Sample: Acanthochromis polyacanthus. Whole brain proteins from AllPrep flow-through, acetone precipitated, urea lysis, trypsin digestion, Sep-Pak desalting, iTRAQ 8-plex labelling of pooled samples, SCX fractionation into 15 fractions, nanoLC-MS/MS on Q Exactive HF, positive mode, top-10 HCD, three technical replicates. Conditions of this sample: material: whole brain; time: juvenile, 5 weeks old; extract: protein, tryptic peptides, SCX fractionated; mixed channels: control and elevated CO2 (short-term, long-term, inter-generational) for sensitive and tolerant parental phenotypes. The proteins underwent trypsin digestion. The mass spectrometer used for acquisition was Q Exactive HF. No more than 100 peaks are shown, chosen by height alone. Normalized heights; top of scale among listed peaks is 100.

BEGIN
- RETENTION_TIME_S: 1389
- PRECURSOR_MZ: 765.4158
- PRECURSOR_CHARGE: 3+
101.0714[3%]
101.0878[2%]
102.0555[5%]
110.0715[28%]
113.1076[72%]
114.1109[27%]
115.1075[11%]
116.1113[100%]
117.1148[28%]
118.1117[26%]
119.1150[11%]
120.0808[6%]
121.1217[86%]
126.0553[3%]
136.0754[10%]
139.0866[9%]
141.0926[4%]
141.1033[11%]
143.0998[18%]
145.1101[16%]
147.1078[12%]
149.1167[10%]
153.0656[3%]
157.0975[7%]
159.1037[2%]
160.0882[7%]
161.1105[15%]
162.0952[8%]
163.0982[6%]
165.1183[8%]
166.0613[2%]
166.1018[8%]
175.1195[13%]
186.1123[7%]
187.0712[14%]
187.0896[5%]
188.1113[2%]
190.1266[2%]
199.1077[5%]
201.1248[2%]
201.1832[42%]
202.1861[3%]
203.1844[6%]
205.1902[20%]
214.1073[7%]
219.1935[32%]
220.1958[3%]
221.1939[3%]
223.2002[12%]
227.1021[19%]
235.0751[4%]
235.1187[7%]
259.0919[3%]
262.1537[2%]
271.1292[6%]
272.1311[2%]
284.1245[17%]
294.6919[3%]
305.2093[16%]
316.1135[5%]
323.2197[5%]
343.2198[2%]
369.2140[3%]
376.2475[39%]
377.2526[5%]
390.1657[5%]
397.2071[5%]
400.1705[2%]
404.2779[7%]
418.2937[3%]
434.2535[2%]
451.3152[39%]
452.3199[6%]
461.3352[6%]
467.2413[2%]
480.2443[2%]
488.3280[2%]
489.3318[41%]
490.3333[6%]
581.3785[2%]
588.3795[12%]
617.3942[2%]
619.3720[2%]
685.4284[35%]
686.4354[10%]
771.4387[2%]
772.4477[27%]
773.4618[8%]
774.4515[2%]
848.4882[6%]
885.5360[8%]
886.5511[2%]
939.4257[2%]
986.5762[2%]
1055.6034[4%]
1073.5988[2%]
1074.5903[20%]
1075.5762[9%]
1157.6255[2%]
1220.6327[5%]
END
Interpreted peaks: y1 at 451.32, y2 at 588.38, y2++ at 294.69, y3 at 685.43, y3++ at 343.22, y4 at 848.49, y6 at 1074.59, b1 at 376.25, b2 at 489.33, b5 at 772.45, b6 at 885.54, b7 at 986.58, b8 at 1073.60, b9 at 1220.63, y7-CH4SO at 1157.63, b8-H2O at 1055.60, a2 at 461.34, internal PAD at 284.12, internal PEY at 390.17, internal LPAD at 397.21, immonium E at 102.06, immonium H at 110.07, immonium Y at 136.08, tag ion at 305.21, reporter at 113.11, reporter at 114.11, reporter at 115.11, reporter at 116.11, reporter at 117.11, reporter at 118.11, reporter at 119.12, reporter at 121.12, b1 13C at 377.25, y1 13C at 452.32, b2 13C at 490.33, y3 13C at 686.44
Candidate sequences:
#1 [+304.2054]-ALPADITSM[+15.9949]PEYPHK[+304.2054] - 99%
Mods: an iTRAQ 8-plex tag on the N-terminus, oxidation on M9 and an iTRAQ 8-plex tag on K15; Elemental formula: C89[13C]14H164N24[15N]2O30S; Calculated mass: 2293.2238 Da; Precursor error: +0.8 ppm; Bond coverage: 11 of 14; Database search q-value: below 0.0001